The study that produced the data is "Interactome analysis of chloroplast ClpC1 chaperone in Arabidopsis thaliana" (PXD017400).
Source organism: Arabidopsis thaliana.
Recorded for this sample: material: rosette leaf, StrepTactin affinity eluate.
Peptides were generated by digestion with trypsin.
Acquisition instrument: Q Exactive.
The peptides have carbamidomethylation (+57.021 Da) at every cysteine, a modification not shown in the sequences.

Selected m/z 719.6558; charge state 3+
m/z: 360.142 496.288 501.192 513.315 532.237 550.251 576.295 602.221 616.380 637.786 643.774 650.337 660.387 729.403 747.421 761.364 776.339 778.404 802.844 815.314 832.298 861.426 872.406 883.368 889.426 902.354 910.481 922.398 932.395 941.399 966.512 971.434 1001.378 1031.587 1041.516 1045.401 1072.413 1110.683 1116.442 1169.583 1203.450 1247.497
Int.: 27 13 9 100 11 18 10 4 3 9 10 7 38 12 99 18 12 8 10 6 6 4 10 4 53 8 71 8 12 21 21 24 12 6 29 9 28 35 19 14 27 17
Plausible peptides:
1. NVVCNFTEGAMYSFPQIR plus an aluminium ion in place of three protons (+23.958 Da), site not determined, uncertain
Measured neutral mass: 2155.946 Da
Interpreted peaks:
| m/z | ion |
|---|---|
| 513.32 | y4 |
| 660.39 | y5 |
| 747.42 | y6 |
| 910.48 | y7 |
| 1041.52 | y8 |
| 1169.58 | y10 |
| 1045.40 | b9 |
| 1116.44 | b10 |
| 1247.50 | b11 |
| 496.29 | y4-NH3 |
| 729.40 | y6-H2O |
| 576.30 | y10-H2O^2 |